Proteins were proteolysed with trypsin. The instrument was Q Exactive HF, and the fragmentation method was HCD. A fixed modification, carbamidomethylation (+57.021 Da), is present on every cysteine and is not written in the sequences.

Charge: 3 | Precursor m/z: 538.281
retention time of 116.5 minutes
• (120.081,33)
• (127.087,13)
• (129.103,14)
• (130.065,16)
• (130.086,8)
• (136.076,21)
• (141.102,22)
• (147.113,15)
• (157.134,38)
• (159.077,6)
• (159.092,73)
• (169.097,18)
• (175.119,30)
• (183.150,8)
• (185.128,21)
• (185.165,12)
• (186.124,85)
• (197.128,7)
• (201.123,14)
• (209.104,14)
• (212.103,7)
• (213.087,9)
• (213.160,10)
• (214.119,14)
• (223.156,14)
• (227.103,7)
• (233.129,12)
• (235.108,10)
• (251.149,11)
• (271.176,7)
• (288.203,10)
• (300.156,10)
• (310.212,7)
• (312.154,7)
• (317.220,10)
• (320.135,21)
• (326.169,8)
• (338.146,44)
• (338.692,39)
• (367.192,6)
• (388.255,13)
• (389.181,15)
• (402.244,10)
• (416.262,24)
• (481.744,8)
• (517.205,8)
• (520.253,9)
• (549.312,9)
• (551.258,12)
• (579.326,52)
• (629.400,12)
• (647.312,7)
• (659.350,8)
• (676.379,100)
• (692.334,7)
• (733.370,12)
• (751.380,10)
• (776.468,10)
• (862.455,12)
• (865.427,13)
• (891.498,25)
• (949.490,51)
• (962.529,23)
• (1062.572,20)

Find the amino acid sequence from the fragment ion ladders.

Converting the precursor at m/z 538.281 (3+) to neutral mass gives 1611.821 Da.

Series: y; read from: C-terminus; start: water plus a proton (19.018):
y1 175.119: +156.101 = R
y2 288.203: +113.084 = L/I
y3 416.262: +128.059 = Q
y4 579.326: +163.064 = Y
y5 676.379: +97.053 = P
y6 862.455: +186.076 = W
y7 949.490: +87.035 = S
y8 1062.572: +113.082 = L/I
Interval from the last y ion to the full peptide (MH+): 550.26 = a stretch that the mass alone does not identify

b ions in order from the N-terminus, measured from a proton (1.007):
b2 214.119: +213.112 = a gap that may be G + R, or N + V (this step gives no order)
b ion 551.258: +337.139 = a stretch that the mass alone does not identify
b ion 751.380: +200.122 = a gap that may be L/I + S, or T + V (this step gives no order)

So far the sequence reads [213.112 Da][337.139 Da]LSWPYQLR, with masses in place of the unread parts. I and L are not distinguished.

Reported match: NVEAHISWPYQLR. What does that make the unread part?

NV weighs 213.111, for the gap of 213.112.
EAH weighs 337.139, for the gap of 337.139.
Whole peptide: calculated 1611.816 Da, measured 1611.821.

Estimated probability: 0.99
Matched peaks: 175.119 y1; 288.203 y2; 416.262 y3; 579.326 y4; 676.379 y5; 338.692 y5++; 862.455 y6; 949.490 y7; 1062.572 y8; 214.119 b2; 551.258 b5; 751.380 b7; 271.176 y2-NH3; 659.350 y5-NH3; 647.312 b6-NH3; 733.370 b7-H2O; 186.124 a2; 201.123 int. IS; 209.104 int. AH; 223.156 int. HI-CO; 251.149 int. HI; 300.156 int. VEA; 320.135 int. EAH-H2O; 338.146 int. EAH; 389.181 int. PYQ; 136.076 immonium Y; 159.092 immonium W